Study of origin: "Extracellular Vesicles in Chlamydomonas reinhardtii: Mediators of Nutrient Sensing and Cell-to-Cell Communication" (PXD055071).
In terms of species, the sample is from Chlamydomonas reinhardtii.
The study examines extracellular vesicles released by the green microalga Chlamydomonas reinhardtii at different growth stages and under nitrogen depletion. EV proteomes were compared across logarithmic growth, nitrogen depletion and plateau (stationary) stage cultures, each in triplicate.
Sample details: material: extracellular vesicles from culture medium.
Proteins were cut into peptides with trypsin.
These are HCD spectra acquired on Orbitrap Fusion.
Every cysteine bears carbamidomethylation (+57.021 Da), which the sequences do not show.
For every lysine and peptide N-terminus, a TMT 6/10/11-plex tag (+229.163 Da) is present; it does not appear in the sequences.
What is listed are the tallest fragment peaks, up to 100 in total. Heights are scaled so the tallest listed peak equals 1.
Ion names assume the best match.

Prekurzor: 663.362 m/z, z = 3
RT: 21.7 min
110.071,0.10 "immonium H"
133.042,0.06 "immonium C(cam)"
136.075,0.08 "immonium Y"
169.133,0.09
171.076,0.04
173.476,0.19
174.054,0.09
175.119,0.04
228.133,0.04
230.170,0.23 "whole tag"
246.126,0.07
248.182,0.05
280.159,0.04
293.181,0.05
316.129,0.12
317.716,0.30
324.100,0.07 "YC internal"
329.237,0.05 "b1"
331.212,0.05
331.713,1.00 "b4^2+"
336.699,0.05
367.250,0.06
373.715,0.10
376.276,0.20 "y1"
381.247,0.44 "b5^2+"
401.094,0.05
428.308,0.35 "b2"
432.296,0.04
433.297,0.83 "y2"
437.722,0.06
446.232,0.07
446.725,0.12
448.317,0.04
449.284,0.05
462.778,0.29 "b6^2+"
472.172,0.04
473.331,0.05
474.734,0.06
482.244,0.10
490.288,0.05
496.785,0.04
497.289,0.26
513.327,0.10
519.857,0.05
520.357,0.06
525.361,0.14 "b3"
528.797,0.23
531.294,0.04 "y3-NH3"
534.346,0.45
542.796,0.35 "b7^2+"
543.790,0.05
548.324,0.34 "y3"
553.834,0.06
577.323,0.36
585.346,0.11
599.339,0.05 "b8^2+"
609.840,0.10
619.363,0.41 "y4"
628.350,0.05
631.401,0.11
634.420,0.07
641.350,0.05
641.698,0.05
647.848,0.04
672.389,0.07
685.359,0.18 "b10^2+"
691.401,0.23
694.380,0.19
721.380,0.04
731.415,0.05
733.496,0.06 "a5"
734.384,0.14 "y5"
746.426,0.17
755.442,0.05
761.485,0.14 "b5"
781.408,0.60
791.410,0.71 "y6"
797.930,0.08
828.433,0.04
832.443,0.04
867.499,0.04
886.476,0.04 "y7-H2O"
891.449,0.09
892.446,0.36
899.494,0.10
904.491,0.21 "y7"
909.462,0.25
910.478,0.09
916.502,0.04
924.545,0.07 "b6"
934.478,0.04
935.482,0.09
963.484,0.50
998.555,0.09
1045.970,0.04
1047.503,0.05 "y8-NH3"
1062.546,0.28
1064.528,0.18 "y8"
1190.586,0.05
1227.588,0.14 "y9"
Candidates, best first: {"VVPHVYCIGDAN(deam)GK": "99%"}
PTMs: deamidation on N12
Elemental formula: C83[13C]8H144N20[15N]2O25S
Calculated monoisotopic mass: 1987.0603 Da
Intensity explained: 46%
Backbone bonds with an ion: 13 of 13
From protein: Dihydrolipoyl dehydrogenase (CHLRE_01g016514v5, A0A2K3E5S1)
Residues: 400-413
Neutral mass: 1987.064 Da
Order taken from the database: none